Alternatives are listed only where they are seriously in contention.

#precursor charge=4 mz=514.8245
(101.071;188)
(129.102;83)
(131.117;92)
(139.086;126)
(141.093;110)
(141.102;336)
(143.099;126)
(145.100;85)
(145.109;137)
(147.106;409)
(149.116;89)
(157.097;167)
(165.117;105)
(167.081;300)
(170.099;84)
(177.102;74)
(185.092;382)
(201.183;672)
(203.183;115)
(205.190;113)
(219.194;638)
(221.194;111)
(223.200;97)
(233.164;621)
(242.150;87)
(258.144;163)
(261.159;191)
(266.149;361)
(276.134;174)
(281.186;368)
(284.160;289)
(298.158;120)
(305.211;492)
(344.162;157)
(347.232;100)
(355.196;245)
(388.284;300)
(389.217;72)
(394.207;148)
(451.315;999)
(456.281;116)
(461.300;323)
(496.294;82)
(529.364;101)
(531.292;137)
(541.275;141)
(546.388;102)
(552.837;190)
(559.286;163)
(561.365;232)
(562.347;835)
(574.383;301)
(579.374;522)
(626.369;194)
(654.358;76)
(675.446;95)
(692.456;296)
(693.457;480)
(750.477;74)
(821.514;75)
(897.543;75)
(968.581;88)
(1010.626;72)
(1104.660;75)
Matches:
1) FLK[+304.2054]PSVAGFLLQK[+304.2054] 99%
Precursor mass error: -0.8 ppm
Explained intensity: 49%
Cleavages seen: 7 of 12
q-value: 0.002
Fragment assignments:
* 451.315 = y1
* 579.374 = y2
* 692.456 = y3
* 261.159 = b2
* 693.457 = b3
* 347.232 = b3^2+
* 1104.660 = b8
* 552.837 = b8^2+
* 626.369 = b9^2+
* 561.365 = y2-18
* 562.347 = y2-17
* 675.446 = b3-18
* 233.164 = a2
* 258.144 = int. SVA
* 266.149 = int. PSV-18
* 276.134 = int. AGF
* 284.160 = int. PSV
* 355.196 = int. PSVA
* 389.217 = int. AGFL
* 559.286 = int. PSVAGF
* 101.071 = imm(Q)
* 305.211 = intact tag

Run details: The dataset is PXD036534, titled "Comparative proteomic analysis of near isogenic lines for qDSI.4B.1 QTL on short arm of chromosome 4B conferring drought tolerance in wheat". The sample was obtained from Triticum aestivum. Near-isogenic wheat lines differing at the drought tolerance QTL qDSI.4B.1 on chromosome 4BS (tolerant versus susceptible isolines) were grown under well-watered or drought stress conditions, and flag leaves were sampled 7 days after anthesis. Leaf proteomes were compared by iTRAQ 8-plex labelling to find proteins behind the tolerance, with three biological replicates. Sample details: strain: near-isogenic line pair qDSI.4B.1-8; material: flag leaf; time: 7 days after anthesis; fraction: 8. Digestion protease: trypsin. What were the spectra measured on? Q Exactive HF.